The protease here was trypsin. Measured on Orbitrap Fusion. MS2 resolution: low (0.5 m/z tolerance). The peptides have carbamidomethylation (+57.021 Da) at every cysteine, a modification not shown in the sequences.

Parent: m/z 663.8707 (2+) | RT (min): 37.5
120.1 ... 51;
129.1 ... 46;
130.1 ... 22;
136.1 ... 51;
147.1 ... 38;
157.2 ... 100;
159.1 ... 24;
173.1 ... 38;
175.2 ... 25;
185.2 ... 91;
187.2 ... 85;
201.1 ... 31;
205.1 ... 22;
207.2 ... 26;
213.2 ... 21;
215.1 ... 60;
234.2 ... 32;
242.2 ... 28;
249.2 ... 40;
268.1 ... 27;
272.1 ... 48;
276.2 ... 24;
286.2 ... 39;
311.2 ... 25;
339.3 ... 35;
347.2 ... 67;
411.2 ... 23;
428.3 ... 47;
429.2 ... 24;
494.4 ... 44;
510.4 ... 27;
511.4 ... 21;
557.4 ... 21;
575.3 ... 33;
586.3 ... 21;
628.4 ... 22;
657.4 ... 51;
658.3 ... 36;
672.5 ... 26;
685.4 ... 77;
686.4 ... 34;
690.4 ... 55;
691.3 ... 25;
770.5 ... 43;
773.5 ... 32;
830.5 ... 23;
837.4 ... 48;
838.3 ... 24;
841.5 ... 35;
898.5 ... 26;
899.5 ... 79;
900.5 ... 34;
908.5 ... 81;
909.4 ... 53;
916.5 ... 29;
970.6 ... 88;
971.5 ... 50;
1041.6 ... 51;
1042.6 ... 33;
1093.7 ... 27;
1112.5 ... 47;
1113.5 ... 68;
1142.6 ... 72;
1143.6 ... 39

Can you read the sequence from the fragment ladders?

The precursor's neutral mass is 1325.727 Da, given m/z 663.8707 and charge 2+.

From the C-terminus, the y series, with water plus one proton (19.018) as its origin:
y1 147.1: +128.1 = K/Q
y2 234.2: +87.1 = S
y3 347.2: +113.0 = L/I
y4 510.4: +163.2 = Y
y5 657.4: +147.0 = F
y6 770.5: +113.1 = L/I
y7 899.5: +129.0 = E
y8 970.6: +71.1 = A
y9 1041.6: +71.0 = A
y10 1142.6: +101.0 = T
Difference between MH+ and the last y ion: 184.1 = tentatively A + L/I, or P + S, order unknown

b ladder, read from the N-terminal end, beginning with a proton (1.007):
b2 185.2: +184.2 = tentatively A + L/I, or P + S, order unknown
b3 286.2: +101.0 = T
b5 428.3: +142.1 = perhaps A + A
b6 557.4: +129.1 = E
b 1093.7: +536.3 = residues not identified by this step
From the last b ion to the whole peptide (MH+, less water): 215.0 = tentatively K/Q + S, or N + T, order unknown

Together the steps give <184.2>TAAELFYLS(K/Q), with each open stretch written as its mass. Read L as L or I.

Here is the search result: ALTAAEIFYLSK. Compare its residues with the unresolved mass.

AL accounts for the 184.2 gap (calc. 184.121).
The whole peptide comes to 1325.723 Da, against 1325.727 measured.

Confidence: secure, 99%
Peaks accounted for: 120.1 F immonium, 129.1 y1-H2O, 136.1 Y immonium, 147.1 y1, 157.2 a2, 185.2 b2, 234.2 y2, 268.1 b3-H2O, 286.2 b3, 339.3 b4-H2O, 347.2 y3, 411.2 b5-NH3, 428.3 b5, 510.4 y4, 557.4 b6, 628.4 y11 2+, 657.4 y5, 770.5 y6, 899.5 y7, 900.5 y7 13C, 970.6 y8, 971.5 y8 13C, 1041.6 y9, 1042.6 y9 13C, 1093.7 b10, 1142.6 y10, 1143.6 y10 13C